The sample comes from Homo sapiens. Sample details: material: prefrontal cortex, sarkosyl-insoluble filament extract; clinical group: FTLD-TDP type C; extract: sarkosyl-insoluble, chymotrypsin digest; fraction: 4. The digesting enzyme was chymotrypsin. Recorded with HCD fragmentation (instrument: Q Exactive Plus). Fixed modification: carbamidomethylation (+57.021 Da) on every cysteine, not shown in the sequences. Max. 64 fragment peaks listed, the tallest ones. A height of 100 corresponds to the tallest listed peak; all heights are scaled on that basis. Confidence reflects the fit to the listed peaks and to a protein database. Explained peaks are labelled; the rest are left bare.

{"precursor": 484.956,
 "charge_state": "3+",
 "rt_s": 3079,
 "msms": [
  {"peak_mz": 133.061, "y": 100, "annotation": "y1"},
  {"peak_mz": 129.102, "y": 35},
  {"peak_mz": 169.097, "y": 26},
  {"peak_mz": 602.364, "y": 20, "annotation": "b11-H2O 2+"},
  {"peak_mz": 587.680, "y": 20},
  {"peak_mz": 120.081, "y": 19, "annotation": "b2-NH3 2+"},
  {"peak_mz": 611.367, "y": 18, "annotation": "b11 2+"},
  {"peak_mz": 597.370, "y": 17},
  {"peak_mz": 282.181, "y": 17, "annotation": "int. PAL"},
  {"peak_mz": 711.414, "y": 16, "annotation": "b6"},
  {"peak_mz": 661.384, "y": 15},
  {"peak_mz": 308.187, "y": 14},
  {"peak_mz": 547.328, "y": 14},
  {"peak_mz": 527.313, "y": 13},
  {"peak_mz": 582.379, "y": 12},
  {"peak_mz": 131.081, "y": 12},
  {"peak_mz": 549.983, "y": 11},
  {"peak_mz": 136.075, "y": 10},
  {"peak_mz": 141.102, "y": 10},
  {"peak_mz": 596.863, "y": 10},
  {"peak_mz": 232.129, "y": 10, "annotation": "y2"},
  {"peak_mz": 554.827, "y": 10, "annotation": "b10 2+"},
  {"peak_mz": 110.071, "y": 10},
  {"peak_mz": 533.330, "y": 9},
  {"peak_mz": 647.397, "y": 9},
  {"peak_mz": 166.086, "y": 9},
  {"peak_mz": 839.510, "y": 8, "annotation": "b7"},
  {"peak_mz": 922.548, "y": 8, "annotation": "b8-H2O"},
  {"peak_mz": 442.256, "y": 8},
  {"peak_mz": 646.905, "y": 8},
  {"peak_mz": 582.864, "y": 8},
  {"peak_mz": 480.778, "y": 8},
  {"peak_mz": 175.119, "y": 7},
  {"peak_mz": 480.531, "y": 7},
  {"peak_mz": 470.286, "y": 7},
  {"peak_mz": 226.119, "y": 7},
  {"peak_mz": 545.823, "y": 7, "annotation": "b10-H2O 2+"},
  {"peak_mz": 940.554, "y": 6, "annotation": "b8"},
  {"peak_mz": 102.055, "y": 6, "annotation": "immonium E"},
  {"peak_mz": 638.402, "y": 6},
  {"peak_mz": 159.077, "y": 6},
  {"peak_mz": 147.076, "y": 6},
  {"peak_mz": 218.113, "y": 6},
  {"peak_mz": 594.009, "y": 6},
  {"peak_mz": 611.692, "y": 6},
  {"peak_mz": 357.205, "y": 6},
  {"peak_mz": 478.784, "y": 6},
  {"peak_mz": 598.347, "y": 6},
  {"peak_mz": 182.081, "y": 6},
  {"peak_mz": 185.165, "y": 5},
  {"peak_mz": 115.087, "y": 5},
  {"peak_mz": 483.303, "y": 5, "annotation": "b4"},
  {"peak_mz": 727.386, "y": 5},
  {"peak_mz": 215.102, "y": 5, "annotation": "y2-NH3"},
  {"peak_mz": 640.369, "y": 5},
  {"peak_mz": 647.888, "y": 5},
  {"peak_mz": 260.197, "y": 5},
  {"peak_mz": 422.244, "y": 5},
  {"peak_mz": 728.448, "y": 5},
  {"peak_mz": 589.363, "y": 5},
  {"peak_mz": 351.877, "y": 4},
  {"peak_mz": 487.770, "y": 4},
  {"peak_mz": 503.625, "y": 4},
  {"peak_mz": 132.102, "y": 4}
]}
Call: VRNLVEKTPALVN
Confidence: firm, 99%
Modifications: none | Molecular formula: C64H113N19O19 | Theoretical neutral mass: 1451.8460 Da | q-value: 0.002 | Observed mass: 1451.846 Da | Cleavage: one end was not made by the enzyme